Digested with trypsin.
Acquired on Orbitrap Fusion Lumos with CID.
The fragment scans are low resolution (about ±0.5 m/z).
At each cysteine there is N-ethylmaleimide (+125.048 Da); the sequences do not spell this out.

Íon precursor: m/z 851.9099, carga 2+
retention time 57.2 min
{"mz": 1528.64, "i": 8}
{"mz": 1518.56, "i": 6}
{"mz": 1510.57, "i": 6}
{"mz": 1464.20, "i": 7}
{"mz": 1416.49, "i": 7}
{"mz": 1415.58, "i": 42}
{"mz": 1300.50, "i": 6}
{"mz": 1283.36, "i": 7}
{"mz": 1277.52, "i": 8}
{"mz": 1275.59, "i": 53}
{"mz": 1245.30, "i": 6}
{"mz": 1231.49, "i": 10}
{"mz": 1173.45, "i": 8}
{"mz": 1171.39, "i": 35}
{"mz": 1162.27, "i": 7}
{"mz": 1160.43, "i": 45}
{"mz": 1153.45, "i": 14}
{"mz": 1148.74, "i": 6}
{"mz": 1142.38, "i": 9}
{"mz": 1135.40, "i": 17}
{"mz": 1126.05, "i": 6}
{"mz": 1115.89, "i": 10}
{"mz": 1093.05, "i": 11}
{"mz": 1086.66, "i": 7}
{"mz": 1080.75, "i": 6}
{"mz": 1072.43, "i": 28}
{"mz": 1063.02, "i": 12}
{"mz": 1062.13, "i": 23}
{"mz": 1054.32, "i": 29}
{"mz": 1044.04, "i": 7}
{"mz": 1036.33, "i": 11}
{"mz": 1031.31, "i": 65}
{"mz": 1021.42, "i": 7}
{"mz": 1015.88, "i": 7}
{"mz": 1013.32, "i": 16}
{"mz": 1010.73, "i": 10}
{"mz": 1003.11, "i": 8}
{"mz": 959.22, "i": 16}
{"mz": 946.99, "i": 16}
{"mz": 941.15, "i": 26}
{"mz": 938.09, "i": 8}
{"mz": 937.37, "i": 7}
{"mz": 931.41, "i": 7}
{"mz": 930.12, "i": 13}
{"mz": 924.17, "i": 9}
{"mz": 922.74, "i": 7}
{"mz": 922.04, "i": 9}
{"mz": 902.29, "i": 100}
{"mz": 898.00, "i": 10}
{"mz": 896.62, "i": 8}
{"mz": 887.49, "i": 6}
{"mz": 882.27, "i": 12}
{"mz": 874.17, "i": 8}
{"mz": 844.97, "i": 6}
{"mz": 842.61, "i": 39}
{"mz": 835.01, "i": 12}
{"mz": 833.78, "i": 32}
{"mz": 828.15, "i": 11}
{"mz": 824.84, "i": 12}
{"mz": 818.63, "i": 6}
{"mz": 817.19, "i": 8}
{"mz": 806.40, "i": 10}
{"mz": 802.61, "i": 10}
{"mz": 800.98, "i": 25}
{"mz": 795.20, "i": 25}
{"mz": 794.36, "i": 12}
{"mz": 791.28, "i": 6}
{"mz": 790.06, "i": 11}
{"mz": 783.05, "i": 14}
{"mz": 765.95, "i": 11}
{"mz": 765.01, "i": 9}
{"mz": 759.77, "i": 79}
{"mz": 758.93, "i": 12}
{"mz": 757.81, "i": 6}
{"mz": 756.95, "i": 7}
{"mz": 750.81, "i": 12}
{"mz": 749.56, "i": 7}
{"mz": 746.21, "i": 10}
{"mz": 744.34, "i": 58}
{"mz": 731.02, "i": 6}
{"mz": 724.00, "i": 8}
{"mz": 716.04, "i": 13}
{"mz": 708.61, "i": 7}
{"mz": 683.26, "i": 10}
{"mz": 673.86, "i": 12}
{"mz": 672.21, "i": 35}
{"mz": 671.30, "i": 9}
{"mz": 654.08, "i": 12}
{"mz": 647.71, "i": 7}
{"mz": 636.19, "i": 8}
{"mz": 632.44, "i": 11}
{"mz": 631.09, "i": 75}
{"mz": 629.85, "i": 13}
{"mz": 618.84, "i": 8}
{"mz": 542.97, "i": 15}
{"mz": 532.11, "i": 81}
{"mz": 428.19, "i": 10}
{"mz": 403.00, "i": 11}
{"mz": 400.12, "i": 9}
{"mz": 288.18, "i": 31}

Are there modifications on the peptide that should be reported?
The answer is no.

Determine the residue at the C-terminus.
Arginine (R)

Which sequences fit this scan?
LAGGEDEEGTLVEDIR, very high

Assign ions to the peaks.
288.18 -> y2, 400.12 -> a5, 403.00 -> y3, 428.19 -> b5, 532.11 -> y4, 542.97 -> b6, 631.09 -> y5, 654.08 -> b7-H2O, 672.21 -> b7, 744.34 -> y6, 759.77 -> y14 2+, 783.05 -> b8-H2O, 795.20 -> y15 2+, 800.98 -> b8, 842.61 -> precursor-H2O 2+, 902.29 -> y8, 941.15 -> b10-H2O, 959.22 -> b10, 1013.32 -> y9-H2O, 1031.31 -> y9, 1054.32 -> b11-H2O, 1072.43 -> b11, 1142.38 -> y10-H2O, 1153.45 -> b12-H2O, 1160.43 -> y10, 1171.39 -> b12, 1275.59 -> y11, 1300.50 -> b13, 1415.58 -> b14, 1416.49 -> b14 M+1, 1510.57 -> b15-H2O, 1518.56 -> y14, 1528.64 -> b15